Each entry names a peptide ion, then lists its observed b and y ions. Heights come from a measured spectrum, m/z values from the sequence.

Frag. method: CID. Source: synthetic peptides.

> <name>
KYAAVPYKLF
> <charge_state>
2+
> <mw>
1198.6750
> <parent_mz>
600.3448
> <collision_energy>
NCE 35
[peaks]
[1071.59,26] = y9
[1034.60,2] = b9
[921.52,40] = b8
[908.52,19] = y8
[837.49,7] = y7
[793.42,18] = b7
[766.45,13] = y6
[667.38,90] = y5
[630.36,4] = b6
[570.33,2] = y4
[536.30,1] = y9++
[533.31,91] = b5
[517.81,100] = b9++
[461.26,2] = b8++
[434.24,9] = b4
[407.27,8] = y3
[397.22,1] = b7++
[383.73,1] = y6++
[363.20,5] = b3
[334.19,1] = y5++
[292.17,8] = b2
[279.17,16] = y2
[267.16,1] = b5++

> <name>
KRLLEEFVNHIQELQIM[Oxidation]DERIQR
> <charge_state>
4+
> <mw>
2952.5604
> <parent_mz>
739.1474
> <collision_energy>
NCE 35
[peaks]
[1749.96,1] = b14
[1507.84,1] = b12
[1446.74,1] = y11
[1379.78,1] = b11
[1335.19,1] = y21++
[1317.69,1] = y10
[1278.65,1] = y20++
[1269.66,1] = b20++
[1266.70,1] = b10
[1204.61,1] = y9
[1191.61,1] = b19++
[1157.58,1] = y18++
[1129.64,5] = b9
[1127.09,3] = b18++
[1076.55,1] = y8
[1069.57,2] = b17++
[1019.53,2] = y16++
[1015.59,5] = b8
[969.99,6] = y15++
[963.47,3] = y7
[942.50,3] = y22+++
[939.52,6] = b15++
[927.16,4] = b22+++
[916.53,4] = b7
[912.97,7] = y14++
[890.46,18] = y21+++
[884.47,4] = b21+++
[875.49,3] = b14++
[852.77,4] = y20+++
[846.78,3] = b20+++
[844.44,20] = y13++
[818.94,5] = b13++
[816.43,3] = y6
[815.07,4] = y19+++
[794.74,1] = b19+++
[787.90,24] = y12++
[772.06,5] = y18+++
[769.46,6] = b6
[754.42,6] = b12++
[751.73,2] = b18+++
[723.87,100] = y11++
[713.39,6] = b17+++
[701.41,10] = y5
[690.39,22] = b11++
[680.02,6] = y16+++
[664.37,4] = b16+++
[659.35,7] = y10++
[647.00,3] = y15+++
[640.41,5] = b5
[633.85,11] = b10++
[626.68,6] = b15+++
[608.98,7] = y14+++
[602.81,4] = y9++
[572.36,2] = y4
[565.32,2] = b9++
[563.30,1] = y13+++
[546.30,2] = b13+++
[511.37,2] = b4
[508.30,1] = b8++
[503.28,1] = b12+++
[482.92,1] = y11+++
[482.24,2] = y7++
[439.90,1] = y10+++
[422.90,1] = b10+++
[416.26,2] = y3
[408.72,1] = y6++
[402.21,1] = y9+++
[398.29,1] = b3
[385.23,1] = b6++
[377.22,1] = b9+++
[359.52,1] = y8+++
[351.21,13] = y5++
[339.20,1] = b8+++
[321.83,1] = y7+++
[306.18,1] = b7+++
[303.18,1] = y2
[286.68,2] = y4++
[285.20,1] = b2
[257.16,1] = b6+++
[256.19,1] = b4++
[234.47,1] = y5+++
[214.14,1] = b5+++

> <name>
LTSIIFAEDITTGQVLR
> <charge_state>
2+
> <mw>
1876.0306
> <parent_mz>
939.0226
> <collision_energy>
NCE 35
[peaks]
[1763.95,1] = y16
[1702.93,22] = b16
[1662.91,1] = y15
[1589.84,17] = b15
[1575.87,1] = y14
[1490.77,16] = b14
[1462.79,30] = y13
[1362.72,8] = b13
[1349.71,95] = y12
[1305.69,14] = b12
[1204.65,25] = b11
[1202.64,74] = y11
[1131.60,61] = y10
[1103.60,34] = b10
[1002.56,55] = y9
[990.51,26] = b9
[887.53,33] = y8
[882.48,7] = y16++
[875.49,11] = b8
[831.96,5] = y15++
[788.44,5] = y14++
[774.45,100] = y7
[746.44,8] = b7
[675.41,12] = b6
[675.36,12] = y12++
[673.40,72] = y6
[572.35,81] = y5
[566.30,1] = y10++
[528.34,18] = b5
[515.33,22] = y4
[444.27,2] = y8++
[415.26,6] = b4
[387.27,23] = y3
[302.17,1] = b3
[288.20,6] = y2

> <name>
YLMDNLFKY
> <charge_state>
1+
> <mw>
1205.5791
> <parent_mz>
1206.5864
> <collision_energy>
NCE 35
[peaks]
[1043.52,42] = y8
[1025.51,44] = b8
[930.44,56] = y7
[897.42,100] = b7
[799.40,32] = y6
[750.35,87] = b6
[684.37,95] = y5
[637.27,27] = b5
[570.33,23] = y4
[523.22,27] = b4
[457.24,18] = y3
[408.20,3] = b3

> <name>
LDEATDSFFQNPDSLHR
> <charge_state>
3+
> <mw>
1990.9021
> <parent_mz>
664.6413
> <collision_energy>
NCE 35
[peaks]
[1480.62,1] = b13
[1462.67,1] = y12
[1268.54,1] = b11
[1260.61,1] = y10
[1154.50,3] = b10
[1113.54,2] = y9
[1026.44,3] = b9
[966.48,3] = y8
[939.92,16] = y16++
[909.40,3] = b16++
[879.37,4] = b8
[838.42,6] = y7
[817.88,66] = y14++
[782.36,100] = y13++
[732.30,58] = b7
[731.84,58] = y12++
[724.37,17] = y6
[645.27,12] = b6
[630.81,12] = y10++
[627.32,12] = y5
[557.28,24] = y9++
[530.25,6] = b5
[512.29,9] = y4
[483.74,3] = y8++
[429.20,10] = b4
[425.26,2] = y3
[419.71,7] = y7++
[362.69,7] = y6++
[358.16,8] = b3
[314.16,3] = y5++
[312.18,8] = y2
[229.12,15] = b2
[213.13,1] = y3++